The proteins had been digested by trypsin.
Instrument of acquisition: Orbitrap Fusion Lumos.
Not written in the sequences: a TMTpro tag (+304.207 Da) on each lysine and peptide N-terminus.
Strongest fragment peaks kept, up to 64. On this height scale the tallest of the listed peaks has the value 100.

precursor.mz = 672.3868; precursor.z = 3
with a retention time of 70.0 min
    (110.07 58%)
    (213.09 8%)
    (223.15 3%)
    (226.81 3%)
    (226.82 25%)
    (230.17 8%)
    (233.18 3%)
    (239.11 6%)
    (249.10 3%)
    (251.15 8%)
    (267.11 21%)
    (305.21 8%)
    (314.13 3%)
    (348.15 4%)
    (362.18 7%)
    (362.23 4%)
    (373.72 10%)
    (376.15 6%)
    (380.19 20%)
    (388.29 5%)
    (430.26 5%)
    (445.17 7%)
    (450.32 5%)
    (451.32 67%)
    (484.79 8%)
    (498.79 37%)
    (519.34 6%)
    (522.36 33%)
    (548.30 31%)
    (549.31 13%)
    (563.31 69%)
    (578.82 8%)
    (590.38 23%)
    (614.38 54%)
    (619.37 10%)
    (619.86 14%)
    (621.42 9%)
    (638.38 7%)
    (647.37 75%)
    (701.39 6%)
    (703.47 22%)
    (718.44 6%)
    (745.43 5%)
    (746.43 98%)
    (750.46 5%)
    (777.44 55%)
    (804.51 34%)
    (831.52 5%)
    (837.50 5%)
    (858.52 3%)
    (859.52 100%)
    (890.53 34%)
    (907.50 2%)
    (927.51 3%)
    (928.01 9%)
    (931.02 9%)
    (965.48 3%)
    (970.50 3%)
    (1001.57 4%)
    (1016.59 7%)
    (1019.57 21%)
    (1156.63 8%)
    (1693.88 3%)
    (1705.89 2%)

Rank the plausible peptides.
GGEVVLHEIYYK, 0.99

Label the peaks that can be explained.
110.07: H immonium
223.15: internal LH-CO
239.11: internal HE-CO
249.10: internal HE-H2O
251.15: internal LH
267.11: internal HE
305.21: cleaved tag
362.18: internal LHE-H2O
362.23: b1
380.19: internal LHE
451.32: y1
498.79: b7(2+)
548.30: b3
563.31: b8(2+)
578.82: y6(2+)
614.38: y2
619.37: a4
619.86: b9(2+)
647.37: b4
701.39: b10(2+)
718.44: a5
746.43: b5
777.44: y3
831.52: a6
859.52: b6
890.53: y4
1001.57: y5-H2O
1019.57: y5
1156.63: y6